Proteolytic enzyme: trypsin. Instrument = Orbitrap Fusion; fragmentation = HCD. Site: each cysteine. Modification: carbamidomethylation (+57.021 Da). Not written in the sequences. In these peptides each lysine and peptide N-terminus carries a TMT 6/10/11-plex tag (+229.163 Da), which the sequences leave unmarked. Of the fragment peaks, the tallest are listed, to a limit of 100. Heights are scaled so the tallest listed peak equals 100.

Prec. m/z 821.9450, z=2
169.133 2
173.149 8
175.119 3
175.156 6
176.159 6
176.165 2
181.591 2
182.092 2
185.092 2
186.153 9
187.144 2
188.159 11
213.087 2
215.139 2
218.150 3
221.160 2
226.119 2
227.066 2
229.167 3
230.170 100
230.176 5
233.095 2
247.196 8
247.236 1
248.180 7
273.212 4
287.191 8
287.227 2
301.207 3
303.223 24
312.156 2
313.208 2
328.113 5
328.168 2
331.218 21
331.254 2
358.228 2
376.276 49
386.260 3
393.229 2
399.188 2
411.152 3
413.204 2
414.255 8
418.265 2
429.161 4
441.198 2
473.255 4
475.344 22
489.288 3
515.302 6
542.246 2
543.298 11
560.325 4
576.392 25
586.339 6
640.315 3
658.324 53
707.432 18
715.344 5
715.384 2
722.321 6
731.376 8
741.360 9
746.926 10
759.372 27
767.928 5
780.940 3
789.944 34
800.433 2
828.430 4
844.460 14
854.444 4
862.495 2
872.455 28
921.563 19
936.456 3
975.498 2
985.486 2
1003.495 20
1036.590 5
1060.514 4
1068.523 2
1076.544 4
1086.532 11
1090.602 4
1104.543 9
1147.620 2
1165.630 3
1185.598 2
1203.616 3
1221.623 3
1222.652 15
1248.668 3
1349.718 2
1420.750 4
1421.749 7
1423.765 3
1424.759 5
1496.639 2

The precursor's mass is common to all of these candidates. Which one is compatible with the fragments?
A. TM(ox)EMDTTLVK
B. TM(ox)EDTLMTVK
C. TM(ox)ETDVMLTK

(B)

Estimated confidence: 99%
Explained peaks: tag ion 230.17, a1 303.22, b1 331.22, y1 376.28, b2-CH4SO 414.26, y2 475.34, b3-CH4SO 543.30, y3 576.39, b4-CH4SO 658.32, y4 707.43, b4 722.32, b5-CH4SO 759.37, parent-CH4SO(2+) 789.94, b6-CH4SO 872.46, y6 921.56, b6 936.46, b7-CH4SO 1003.50, y7 1036.59, b8-CH4SO 1104.54, y8-H2O 1147.62, y8 1165.63, b9-CH4SO 1203.62, y9-CH4SO 1248.67